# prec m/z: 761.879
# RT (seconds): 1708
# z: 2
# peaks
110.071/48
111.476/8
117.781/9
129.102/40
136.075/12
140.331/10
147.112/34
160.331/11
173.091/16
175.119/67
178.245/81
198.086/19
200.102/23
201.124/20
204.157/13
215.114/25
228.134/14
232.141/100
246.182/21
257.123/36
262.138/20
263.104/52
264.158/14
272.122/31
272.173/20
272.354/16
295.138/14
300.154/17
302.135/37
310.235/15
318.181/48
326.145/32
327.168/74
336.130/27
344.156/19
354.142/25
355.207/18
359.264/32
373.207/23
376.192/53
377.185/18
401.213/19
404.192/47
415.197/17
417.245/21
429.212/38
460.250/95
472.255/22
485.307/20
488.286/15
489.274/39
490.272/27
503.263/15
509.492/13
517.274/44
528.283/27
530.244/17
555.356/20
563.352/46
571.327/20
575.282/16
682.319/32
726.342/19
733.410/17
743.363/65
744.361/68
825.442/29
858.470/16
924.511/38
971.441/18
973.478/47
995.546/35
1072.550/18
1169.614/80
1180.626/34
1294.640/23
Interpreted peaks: {"y1": 175.119, "y5": 555.356, "y8": 858.470, "y9": 973.478, "y10": 1072.550, "y11": 1169.614, "b3": 354.142, "b3-H2O": 336.130, "a3": 326.145, "H immonium": 110.071}
Candidates:
  SEHPVDDSTPALVR: fairly confident
Elemental formula: C64H103N19O24
Matched intensity: 16%
Cleavages seen: 6 of 13
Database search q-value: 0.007
Precursor neutral mass: 1521.743 Da
Order not shown by the fragments: S1-H3, D7-T9, P10-V13

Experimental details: Origin (species): Moorella thermoacetica ATCC 39073. Recorded for this sample: strain: ATCC 39073. The digest was prepared with trypsin. For these measurements the instrument was Orbitrap Fusion Lumos and fragmentation was done by HCD.